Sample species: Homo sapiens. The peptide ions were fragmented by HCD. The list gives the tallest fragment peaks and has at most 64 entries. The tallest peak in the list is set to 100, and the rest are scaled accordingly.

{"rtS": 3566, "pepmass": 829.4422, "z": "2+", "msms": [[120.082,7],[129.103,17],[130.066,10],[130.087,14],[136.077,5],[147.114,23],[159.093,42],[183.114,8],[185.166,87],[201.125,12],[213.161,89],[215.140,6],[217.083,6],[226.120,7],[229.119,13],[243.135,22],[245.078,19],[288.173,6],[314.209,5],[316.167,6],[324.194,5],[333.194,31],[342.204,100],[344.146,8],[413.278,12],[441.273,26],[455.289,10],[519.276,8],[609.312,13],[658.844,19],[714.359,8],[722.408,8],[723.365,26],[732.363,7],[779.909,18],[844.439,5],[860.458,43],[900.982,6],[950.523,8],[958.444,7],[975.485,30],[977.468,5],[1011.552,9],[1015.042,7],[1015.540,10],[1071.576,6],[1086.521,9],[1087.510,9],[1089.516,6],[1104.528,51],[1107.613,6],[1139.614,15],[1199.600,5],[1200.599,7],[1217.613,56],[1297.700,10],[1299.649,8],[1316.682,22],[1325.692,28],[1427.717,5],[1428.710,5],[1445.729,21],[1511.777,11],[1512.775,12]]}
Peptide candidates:
  VLEVLEDGRQWWK	confident, 99%
Mods: none
Molecular formula: C77H116N20O21
Calculated mass: 1656.8624 Da
Error: +4.5 ppm
Matched intensity: 88%
Bond coverage: 11 of 12
From protein: Epidermal growth factor receptor kinase substrate 8-like protein 2 (EPS8L2, Q9H6S3)
Residues: 518-530
Precursor neutral mass: 1656.870 Da
Stretches of unproven order: G8-R9
Peak labels:
ion	m/z
y1-H2O+	129.103
y1-NH3+	130.087
y1+	147.114
imm. W	159.093
a2+	185.166
internal EV-CO	201.125
b2+	213.161
internal LE-CO	215.140
internal ED-CO	217.083
internal EV	229.119
internal LE	243.135
internal ED	245.078
a3+	314.209
y2-NH3+	316.167
b3-H2O+	324.194
y2+	333.194
b3+	342.204
a4+	413.278
b4+	441.273
internal LEVL	455.289
y3+	519.276
y9++	609.312
y10++	658.844
y11-H2O++	714.359
y11++	723.365
y12++	779.909
y6+	860.458
y7+	975.485
b9+	1011.552
y8-H2O+	1086.521
y8-NH3+	1087.510
y8+	1104.528
b10+	1139.614
y9-H2O+	1199.600
y9+	1217.613
a11+	1297.700
y10-NH3+	1299.649
y10+	1316.682
b11+	1325.692
y11-H2O+	1427.717
y11-NH3+	1428.710
y11+	1445.729
b12+	1511.777
b12+ 13C	1512.775